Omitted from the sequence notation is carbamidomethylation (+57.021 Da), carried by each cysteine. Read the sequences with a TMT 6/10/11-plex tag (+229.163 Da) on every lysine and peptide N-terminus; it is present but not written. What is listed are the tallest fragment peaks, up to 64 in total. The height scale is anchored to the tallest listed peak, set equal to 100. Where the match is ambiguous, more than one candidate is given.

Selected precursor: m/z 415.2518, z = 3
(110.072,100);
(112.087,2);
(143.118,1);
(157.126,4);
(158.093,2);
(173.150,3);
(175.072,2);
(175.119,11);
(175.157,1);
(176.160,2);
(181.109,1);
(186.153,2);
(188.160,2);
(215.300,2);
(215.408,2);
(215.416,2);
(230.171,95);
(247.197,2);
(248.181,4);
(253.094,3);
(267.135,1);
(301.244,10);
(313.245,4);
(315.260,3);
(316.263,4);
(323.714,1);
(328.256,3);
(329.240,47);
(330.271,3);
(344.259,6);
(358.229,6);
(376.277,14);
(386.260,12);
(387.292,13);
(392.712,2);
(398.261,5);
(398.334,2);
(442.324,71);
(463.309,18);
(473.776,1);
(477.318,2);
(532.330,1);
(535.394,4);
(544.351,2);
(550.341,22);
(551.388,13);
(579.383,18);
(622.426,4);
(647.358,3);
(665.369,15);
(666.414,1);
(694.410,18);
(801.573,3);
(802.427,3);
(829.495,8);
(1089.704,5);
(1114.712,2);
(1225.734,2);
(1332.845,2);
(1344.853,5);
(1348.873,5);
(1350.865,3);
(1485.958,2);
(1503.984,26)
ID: VLHDSSK
Certainty: almost certain, 99%
Chemical formula: C49[13C]8H96N12[15N]2O16 | Calculated monoisotopic mass: 1242.7338 Da | Error: -0.2 ppm | Explained intensity: 71% | Species: Homo sapiens | Observed mass: 1242.734 Da | Residues whose order the peaks leave open: none
Identified fragments:
mz,ion
110.072,H immonium
175.072,SS internal
230.171,tag ion
253.094,HD internal
301.244,a1
329.240,b1
376.277,y1
392.712,y5-H2O^2+
442.324,b2
463.309,y2
532.330,y3-H2O
550.341,y3
551.388,a3
579.383,b3
647.358,y4-H2O
665.369,y4
666.414,a4
694.410,b4
802.427,y5

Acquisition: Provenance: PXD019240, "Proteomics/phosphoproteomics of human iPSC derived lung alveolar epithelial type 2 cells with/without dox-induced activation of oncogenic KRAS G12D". Sample source (organism): Homo sapiens. Sample conditions: strain: iPSC line with NKX2-1 GFP and SFTPC tdTomato reporters; material: iPSC-derived alveolar epithelial type 2 cells; genotype: doxycycline-inducible KRAS G12D in AAVS1; extract: whole proteome; tmt mix: doxycycline vs vehicle. Enzyme: trypsin. Analysis was carried out on Q Exactive HF-X. Fragments with a clear isotope pattern were recalculated as singly charged ions.